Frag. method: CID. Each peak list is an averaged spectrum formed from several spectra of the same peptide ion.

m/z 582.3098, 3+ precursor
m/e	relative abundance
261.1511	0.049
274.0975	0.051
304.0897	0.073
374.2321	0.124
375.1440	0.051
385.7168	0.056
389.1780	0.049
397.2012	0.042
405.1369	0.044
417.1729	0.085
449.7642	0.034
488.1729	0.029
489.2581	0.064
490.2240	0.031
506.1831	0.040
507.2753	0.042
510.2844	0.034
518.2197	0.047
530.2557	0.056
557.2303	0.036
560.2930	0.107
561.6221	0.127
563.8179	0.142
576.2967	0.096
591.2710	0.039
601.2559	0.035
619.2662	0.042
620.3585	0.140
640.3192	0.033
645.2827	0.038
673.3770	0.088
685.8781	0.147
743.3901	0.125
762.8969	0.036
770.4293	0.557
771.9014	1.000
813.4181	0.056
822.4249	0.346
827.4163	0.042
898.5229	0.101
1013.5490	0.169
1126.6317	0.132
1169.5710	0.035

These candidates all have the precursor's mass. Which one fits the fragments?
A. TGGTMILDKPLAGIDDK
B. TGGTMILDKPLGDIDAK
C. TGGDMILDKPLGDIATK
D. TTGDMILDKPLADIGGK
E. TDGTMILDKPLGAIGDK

D: TTGDMILDKPLADIGGK. Matched b and y ions per candidate: 1 for A, 1 for B, 1 for C, 21 for D and 17 for E.

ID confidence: 0.99
Fragment matches: 771.9014 = y15++, 770.4293 = y8+, 822.4249 = y16++, 1013.5490 = y10+, 685.8781 = y13++, 563.8179 = y11++, 620.3585 = y12++, 1126.6317 = y11+, 743.3901 = y14++, 374.2321 = y4+, 560.2930 = y6+, 898.5229 = y9+, 576.2967 = prec-H2O+++, 673.3770 = y7+, 417.1729 = int. GDMI, 304.0897 = int. GDM, 489.2581 = y5+, 813.4181 = y16-H2O++, 385.7168 = y8++, 375.1440 = b4+, 274.0975 = int. TGD, 261.1511 = y3+, 405.1369 = int. TGDM, 619.2662 = b6+, 397.2012 = int. PLAD, 507.2753 = y10++, 506.1831 = b5+, 591.2710 = a6+, 601.2559 = b6-H2O+, 449.7642 = y9++, 510.2844 = int. PLADI, 488.1729 = b5-H2O+